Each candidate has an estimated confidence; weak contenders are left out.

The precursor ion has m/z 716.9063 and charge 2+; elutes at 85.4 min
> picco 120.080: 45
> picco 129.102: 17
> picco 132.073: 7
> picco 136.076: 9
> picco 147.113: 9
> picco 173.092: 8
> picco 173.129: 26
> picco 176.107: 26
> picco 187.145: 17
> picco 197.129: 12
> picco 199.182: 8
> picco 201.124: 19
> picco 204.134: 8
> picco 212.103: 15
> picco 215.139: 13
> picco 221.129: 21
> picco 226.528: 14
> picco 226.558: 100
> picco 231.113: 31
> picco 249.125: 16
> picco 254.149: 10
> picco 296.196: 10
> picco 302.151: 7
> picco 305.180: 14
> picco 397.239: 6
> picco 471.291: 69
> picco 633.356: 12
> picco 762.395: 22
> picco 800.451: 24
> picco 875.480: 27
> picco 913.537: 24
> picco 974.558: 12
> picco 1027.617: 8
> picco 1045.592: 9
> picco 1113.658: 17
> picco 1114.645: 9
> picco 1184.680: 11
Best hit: FTASLLDTLPNLK (99%)
PTMs: none
Chemical formula: C66H109N15O20
Bonds covered: 6 of 12
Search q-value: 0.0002
Protein match: D-isomer specific 2-hydroxyacid dehydrogenase NAD-binding domain-containing protein (FOMPIDRAFT_51222, S8EL00)
Residues: 66-78
Residues whose order the peaks leave open: F1-T2, S4-L5, D7-L9, P10-L12
Assignments:
* 120.08 = immonium F
* 129.10 = y1-H2O
* 147.11 = y1
* 173.09 = TA internal
* 173.13 = SL-CO internal
* 187.15 = TL-CO internal
* 197.13 = TL-H2O internal
* 201.12 = SL internal
* 212.10 = PN internal
* 215.14 = TL internal
* 221.13 = a2
* 231.11 = b2-H2O
* 249.13 = b2
* 302.15 = b3-H2O
* 471.29 = y4
* 633.36 = b6
* 800.45 = y7
* 913.54 = y8
* 1113.66 = y10
* 1184.68 = y11

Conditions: Sample organism: Fomitopsis pinicola. The digesting enzyme was trypsin. The data come from Orbitrap Exploris 480.